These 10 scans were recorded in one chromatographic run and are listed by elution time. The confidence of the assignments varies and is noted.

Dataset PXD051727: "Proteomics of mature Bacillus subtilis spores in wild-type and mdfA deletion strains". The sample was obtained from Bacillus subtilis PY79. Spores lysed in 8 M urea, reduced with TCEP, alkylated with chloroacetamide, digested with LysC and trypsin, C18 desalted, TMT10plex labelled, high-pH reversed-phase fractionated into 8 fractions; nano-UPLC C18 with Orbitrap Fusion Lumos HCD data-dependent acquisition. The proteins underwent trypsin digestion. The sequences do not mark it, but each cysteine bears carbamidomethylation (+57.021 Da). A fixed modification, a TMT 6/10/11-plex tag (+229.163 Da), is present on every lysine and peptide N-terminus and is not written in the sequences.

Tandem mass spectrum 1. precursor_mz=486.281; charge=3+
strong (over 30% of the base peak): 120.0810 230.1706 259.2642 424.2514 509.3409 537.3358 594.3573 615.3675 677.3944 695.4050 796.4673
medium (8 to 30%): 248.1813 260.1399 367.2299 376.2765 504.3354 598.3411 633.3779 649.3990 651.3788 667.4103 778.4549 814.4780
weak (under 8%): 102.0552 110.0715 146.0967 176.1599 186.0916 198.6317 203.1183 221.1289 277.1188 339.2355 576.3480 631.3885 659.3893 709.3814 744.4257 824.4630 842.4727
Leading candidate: HGLGTFE[Dehydrated]QK [fairly confident]
Interpreted peaks: y1 +K at 376.2765 | y2 +Q at 504.3354 | y3 +E[Dehydrated] at 615.3675 | b1 +H at 367.2299 | b2 +G at 424.2514 | b3 +L at 537.3358 | b4 +G at 594.3573 | b5 +T at 695.4050 | b6 +F at 842.4727 | y3-NH3 at 598.3411 | y4-H2O at 744.4257 | b4-H2O at 576.3480 | b5-H2O at 677.3944 | b6-H2O at 824.4630 | a1 at 339.2355 | a3 at 509.3409 | a5 at 667.4103 | a6 at 814.4780 | immonium H at 110.0715 | immonium F at 120.0810 | whole tag at 230.1706

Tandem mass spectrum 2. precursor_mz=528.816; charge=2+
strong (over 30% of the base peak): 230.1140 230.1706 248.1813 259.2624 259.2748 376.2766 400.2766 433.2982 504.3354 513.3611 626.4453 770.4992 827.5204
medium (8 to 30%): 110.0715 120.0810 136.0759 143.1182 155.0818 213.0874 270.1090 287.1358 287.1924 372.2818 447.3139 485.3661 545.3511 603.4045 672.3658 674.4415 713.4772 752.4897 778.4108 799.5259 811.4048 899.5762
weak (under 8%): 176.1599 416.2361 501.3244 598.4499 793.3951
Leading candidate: GIILSGGPN [confident]
Interpreted peaks: y2 +PN at 230.1140 | y3 +G at 287.1358 | b1 +G at 287.1924 | b2 +I at 400.2766 | b3 +I at 513.3611 | b4 +L at 626.4453 | b5 +S at 713.4772 | b6 +G at 770.4992 | b7 +G at 827.5204 | y2-NH3 at 213.0874 | y3-NH3 at 270.1090 | b6-H2O at 752.4897 | a2 at 372.2818 | a3 at 485.3661 | a4 at 598.4499 | a7 at 799.5259 | whole tag at 230.1706

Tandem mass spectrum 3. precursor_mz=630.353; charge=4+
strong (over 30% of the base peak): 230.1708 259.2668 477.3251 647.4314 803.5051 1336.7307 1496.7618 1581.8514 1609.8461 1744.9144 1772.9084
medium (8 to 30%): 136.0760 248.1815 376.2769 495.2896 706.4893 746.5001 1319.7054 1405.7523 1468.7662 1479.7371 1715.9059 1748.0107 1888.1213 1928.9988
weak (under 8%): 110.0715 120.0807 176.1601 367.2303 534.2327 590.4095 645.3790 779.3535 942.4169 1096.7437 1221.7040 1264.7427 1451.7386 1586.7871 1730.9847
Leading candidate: KTN[Deamidated]FRDDCLYVGITK [confident]
Interpreted peaks: y1 +K at 376.2769 | y2 +T at 477.3251 | y3 +I at 590.4095 | y4 +G at 647.4314 | y5 +V at 746.5001 | y12 at 1715.9059 | b3 +KTN[Deamidated] at 803.5051 | b6 +FRD at 1221.7040 | b7 +D at 1336.7307 | b8 +C at 1496.7618 | b9 +L at 1609.8461 | b10 +Y at 1772.9084 | b12 +VG at 1928.9988 | b7-NH3 at 1319.7054 | b8-NH3 at 1479.7371 | a8 at 1468.7662 | a9 at 1581.8514 | a10 at 1744.9144 | int(N[Deamidated]FRD) at 534.2327 | immonium F at 120.0807 | immonium Y at 136.0760 | whole tag at 230.1708

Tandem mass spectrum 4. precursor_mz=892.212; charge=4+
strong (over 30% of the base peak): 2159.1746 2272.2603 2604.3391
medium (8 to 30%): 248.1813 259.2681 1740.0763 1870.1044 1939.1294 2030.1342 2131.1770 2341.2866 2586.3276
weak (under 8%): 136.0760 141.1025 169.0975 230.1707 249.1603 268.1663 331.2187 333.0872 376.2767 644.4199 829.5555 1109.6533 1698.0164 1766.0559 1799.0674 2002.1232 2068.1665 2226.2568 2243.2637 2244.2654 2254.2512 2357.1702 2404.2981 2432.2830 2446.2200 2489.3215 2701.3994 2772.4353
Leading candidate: KADQAHWHQYYLDSLGYNCIEQLPR at M+2 [tentative]; else TAM[Oxidation]VFGQMNEPPGARMRVALTGLTMAEHFR at M+1 [doubtful]
Interpreted peaks (top candidate): b6 at 1109.6533 | immonium Y at 136.0760 | whole tag at 230.1707

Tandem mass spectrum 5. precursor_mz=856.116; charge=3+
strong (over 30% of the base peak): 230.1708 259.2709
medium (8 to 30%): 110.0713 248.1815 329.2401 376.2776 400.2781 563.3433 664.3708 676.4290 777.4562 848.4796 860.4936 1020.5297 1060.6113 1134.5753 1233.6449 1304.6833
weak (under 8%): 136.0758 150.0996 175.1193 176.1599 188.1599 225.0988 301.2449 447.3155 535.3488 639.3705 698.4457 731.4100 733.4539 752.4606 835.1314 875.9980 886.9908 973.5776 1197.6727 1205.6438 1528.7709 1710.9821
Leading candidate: VAYIGDGN[Deamidated]NVAHSLM[Oxidation]IGCAK at M+1 [fairly confident]
Interpreted peaks: y1 +K at 376.2776 | y2 +A at 447.3155 | y4 +GC at 664.3708 | y5 +I at 777.4562 | b1 +V at 329.2401 | b2 +A at 400.2781 | b3 +Y at 563.3433 | b4 +I at 676.4290 | b5 +G at 733.4539 | b6 +D at 848.4796 | b8 +GN[Deamidated] at 1020.5297 | b9 +N at 1134.5753 | b10 +V at 1233.6449 | b11 +A at 1304.6833 | b13 +HS at 1528.7709 | y6-CH4SO at 860.4936 | y7-CH4SO at 973.5776 | y8-CH4SO at 1060.6113 | y9-CH4SO at 1197.6727 | a1 at 301.2449 | a3 at 535.3488 | a10 at 1205.6438 | int(HS) at 225.0988 | immonium H at 110.0713 | immonium Y at 136.0758 | whole tag at 230.1708

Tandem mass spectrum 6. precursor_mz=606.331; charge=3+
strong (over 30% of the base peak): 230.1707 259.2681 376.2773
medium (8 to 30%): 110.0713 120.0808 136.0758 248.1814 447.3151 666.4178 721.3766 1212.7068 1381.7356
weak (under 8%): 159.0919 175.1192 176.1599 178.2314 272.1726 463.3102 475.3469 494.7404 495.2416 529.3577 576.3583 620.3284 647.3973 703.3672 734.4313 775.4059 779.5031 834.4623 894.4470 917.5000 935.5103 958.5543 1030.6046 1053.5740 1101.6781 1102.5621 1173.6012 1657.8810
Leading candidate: FNETLTFSAEAK at M+1 [fairly confident]
Interpreted peaks: y1 +K at 376.2773 | y2 +A at 447.3151 | y3 +E at 576.3583 | y4 +A at 647.3973 | y5 +S at 734.4313 | b3 +FNE at 620.3284 | b4 +T at 721.3766 | b5 +L at 834.4623 | b6 +T at 935.5103 | b4-H2O at 703.3672 | b6-H2O at 917.5000 | immonium F at 120.0808 | whole tag at 230.1707

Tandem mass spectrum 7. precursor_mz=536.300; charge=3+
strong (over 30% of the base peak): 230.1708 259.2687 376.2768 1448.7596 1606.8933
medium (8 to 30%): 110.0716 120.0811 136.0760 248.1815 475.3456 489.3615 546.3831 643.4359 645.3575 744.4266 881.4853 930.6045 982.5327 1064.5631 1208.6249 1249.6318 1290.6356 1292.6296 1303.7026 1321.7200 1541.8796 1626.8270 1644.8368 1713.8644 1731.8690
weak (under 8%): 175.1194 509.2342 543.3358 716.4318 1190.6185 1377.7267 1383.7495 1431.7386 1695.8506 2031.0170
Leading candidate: no reliable match

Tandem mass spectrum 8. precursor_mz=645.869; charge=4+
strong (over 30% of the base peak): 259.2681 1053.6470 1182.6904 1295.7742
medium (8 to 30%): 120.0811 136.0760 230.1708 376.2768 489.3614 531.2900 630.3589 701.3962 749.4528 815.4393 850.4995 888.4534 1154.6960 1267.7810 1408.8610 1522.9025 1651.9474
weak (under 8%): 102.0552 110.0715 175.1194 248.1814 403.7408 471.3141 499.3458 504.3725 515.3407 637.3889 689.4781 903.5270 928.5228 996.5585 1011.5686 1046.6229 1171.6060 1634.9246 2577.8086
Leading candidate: HKTLDEIINELNAVNLER at M+1 [confident]
Interpreted peaks: y1 +R at 175.1194 | y4 +NLE at 531.2900 | y5 +V at 630.3589 | y6 +A at 701.3962 | y7 +N at 815.4393 | y8 +L at 928.5228 | y10 +NE at 1171.6060 | b5 at 1053.6470 | b6 +E at 1182.6904 | b7 +I at 1295.7742 | b8 +I at 1408.8610 | b9 +N at 1522.9025 | b10 +E at 1651.9474 | b10-NH3 at 1634.9246 | a6 at 1154.6960 | a7 at 1267.7810 | immonium E at 102.0552 | immonium H at 110.0715 | whole tag at 230.1708

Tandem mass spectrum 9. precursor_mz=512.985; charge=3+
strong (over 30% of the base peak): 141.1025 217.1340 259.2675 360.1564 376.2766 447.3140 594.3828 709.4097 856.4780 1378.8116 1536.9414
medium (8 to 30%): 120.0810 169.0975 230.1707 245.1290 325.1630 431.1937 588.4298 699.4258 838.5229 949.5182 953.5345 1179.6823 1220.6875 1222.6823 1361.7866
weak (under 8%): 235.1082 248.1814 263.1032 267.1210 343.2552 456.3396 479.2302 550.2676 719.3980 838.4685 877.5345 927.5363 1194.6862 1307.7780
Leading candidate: LLQDIDLVK, carrying a sodium ion in place of a proton (+21.982 Da) at an undetermined site [fairly confident]
Interpreted peaks: y1 +K at 376.2766 | y3 +LV at 588.4298 | y5 +ID[Cation:Na] at 838.5229 | y8 +LQD at 1194.6862 | b1 +L at 343.2552 | b2 +L at 456.3396 | b4 +QD at 699.4258 | b6 +ID[Cation:Na] at 949.5182 | p at 1536.9414 | whole tag at 230.1707

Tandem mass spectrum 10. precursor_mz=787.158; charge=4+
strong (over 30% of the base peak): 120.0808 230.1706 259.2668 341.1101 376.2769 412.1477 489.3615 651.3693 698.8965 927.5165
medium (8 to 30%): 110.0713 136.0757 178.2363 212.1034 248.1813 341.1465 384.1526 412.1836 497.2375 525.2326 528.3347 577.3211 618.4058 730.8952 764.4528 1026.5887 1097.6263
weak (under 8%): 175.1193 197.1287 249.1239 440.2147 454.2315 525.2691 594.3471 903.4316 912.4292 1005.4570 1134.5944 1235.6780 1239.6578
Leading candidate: EMIETPVQFDYHSIAELM[Oxidation]FELK at M+1 [doubtful]; else EM[Oxidation]IETPVQFDYHSIAELMFELK at M+1 [doubtful]
Interpreted peaks (top candidate): y1 +K at 376.2769 | y2 +L at 489.3615 | y3 +E at 618.4058 | immonium H at 110.0713 | immonium F at 120.0808 | immonium Y at 136.0757 | whole tag at 230.1706